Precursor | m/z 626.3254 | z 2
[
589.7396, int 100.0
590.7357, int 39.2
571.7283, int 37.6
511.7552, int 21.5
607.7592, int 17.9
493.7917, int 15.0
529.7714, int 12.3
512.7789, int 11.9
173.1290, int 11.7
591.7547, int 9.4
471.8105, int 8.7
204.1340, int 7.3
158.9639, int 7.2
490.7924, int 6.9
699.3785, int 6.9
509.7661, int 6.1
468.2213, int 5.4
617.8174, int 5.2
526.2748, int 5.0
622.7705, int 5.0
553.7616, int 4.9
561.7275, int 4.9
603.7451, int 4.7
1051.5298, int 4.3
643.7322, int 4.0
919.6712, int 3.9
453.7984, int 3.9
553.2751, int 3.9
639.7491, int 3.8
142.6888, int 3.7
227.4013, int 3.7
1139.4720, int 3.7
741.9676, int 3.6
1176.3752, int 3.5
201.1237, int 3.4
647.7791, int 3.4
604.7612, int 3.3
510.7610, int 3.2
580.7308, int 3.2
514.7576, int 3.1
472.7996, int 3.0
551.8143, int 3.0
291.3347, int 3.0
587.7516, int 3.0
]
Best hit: SITNHSTGHLGK (prob. 90%)
Modified residues: none
Monoisotopic mass: 1250.6367 Da
Bond coverage: 4 of 11
Neutral mass: 1250.636 Da
Order not shown by the fragments: S1-I2, T3-H5, S6-H9, G11-K12
Annotation:
204.1340 y2
699.3785 y7
1051.5298 y10
526.2748 y10^2+
201.1237 b2
553.2751 b5
468.2213 b9^2+
173.1290 a2
617.8174 precursor-NH3^2+

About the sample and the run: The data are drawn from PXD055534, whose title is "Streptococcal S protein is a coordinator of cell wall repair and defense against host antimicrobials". Organism of origin: Streptococcus pneumoniae D39. Recorded for this sample: strain: D39; material: cell lysate; medium: C+Y medium; time: exponential phase (OD600 0.2); extract: GFP-Trap pull-down. The sample was digested using trypsin. Measurements were performed with Orbitrap Exploris 480 as the instrument.